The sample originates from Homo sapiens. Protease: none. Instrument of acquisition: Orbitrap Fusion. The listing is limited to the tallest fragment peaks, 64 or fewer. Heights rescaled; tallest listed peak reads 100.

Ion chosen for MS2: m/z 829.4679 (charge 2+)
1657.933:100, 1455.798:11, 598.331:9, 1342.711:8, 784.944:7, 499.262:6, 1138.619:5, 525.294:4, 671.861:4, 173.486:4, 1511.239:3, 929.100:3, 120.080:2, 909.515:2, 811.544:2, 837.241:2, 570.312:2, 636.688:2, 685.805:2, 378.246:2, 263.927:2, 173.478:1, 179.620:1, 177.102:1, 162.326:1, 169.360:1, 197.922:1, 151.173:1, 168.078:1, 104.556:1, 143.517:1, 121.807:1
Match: RQVDVPTLTGAFGILA
Confidence in the match: 90%
Calculated mass: 1656.9199 Da | Precursor mass error: +0.8 ppm | Share of listed intensity explained: 81% | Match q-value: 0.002 | Observed mass: 1656.921 Da | Order not shown by the fragments: R1-D4, P6-L8, T9-A11, F12-G13
Peaks accounted for:
1657.933:100 [prec], 1455.798:11 [b14], 598.331:9 [b5], 1342.711:8 [b13], 784.944:7 [b15^2], 499.262:6 [b4], 1138.619:5 [b11], 525.294:4 [b10-H2O^2], 671.861:4 [b13^2], 173.486:4 [unassigned], 1511.239:3 [unassigned], 929.100:3 [unassigned], 120.080:2 [imm F], 909.515:2 [b8], 811.544:2 [unassigned], 837.241:2 [unassigned], 570.312:2 [unassigned], 636.688:2 [unassigned], 685.805:2 [unassigned], 378.246:2 [unassigned], 263.927:2 [unassigned], 173.478:1 [unassigned], 179.620:1 [unassigned], 177.102:1 [unassigned], 162.326:1 [unassigned], 169.360:1 [unassigned], 197.922:1 [unassigned], 151.173:1 [unassigned], 168.078:1 [unassigned], 104.556:1 [unassigned], 143.517:1 [unassigned], 121.807:1 [unassigned]